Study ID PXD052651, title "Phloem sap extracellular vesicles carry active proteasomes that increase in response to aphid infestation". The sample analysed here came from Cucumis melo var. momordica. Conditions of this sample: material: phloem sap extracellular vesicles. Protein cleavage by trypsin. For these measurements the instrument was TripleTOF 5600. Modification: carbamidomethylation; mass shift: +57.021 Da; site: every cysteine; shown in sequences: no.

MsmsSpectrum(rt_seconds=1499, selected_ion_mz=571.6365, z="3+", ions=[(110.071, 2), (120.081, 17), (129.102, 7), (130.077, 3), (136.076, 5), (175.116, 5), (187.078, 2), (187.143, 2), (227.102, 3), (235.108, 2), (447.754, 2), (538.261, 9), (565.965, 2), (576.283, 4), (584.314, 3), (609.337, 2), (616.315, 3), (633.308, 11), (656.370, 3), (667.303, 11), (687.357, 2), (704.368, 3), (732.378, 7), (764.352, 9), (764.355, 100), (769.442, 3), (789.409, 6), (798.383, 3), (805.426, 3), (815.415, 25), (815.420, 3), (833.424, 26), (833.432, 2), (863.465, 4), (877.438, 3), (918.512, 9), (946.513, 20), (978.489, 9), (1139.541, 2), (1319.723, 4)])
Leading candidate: KPSTLELEQAFHQGK
Estimated confidence: 90%
Modifications: none
Monoisotopic mass: 1711.8893 Da
Error: -1.0 ppm
Cleavages seen: 5 of 14
Measured neutral mass: 1711.888 Da
Order taken from the database: K1-E6, F11-K15
What each peak is:
- 110.07: Imm-H
- 120.08: Imm-F
- 129.10: y1-H2O+
- 565.97: parent-NH3+++
- 616.32: y5+
- 656.37: b6+
- 687.36: y6+
- 769.44: b7+
- 798.38: y7-NH3+
- 815.42: y7+